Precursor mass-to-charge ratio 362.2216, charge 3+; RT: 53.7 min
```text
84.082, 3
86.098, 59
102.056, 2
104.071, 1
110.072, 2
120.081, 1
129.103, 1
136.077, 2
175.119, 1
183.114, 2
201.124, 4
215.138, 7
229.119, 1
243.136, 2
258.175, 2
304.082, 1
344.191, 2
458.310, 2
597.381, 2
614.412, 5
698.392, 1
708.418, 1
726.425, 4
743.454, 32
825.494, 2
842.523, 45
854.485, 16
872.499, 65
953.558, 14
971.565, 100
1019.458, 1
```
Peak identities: 86.098: imm. L/I; 102.056: imm. E; 175.119: y1; 201.124: internal EV-CO; 215.138: a2; 229.119: internal EV; 243.136: b2; 258.175: y4 2+; 597.381: y5-NH3; 614.412: y5; 726.425: y6-NH3; 743.454: y6; 825.494: y7-NH3; 842.523: y7; 953.558: y8-H2O; 971.565: y8
Possible sequences:
1. LEVEVIRAR - 65%
2. IEVERALRV - 25%
Observed mass: 1083.643 Da

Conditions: Sample source (organism): Homo sapiens. The sample: extract: MHC class I immunoprecipitated peptides. Data were acquired on peptides that had not been treated with a protease. Instrument used: orbitrap.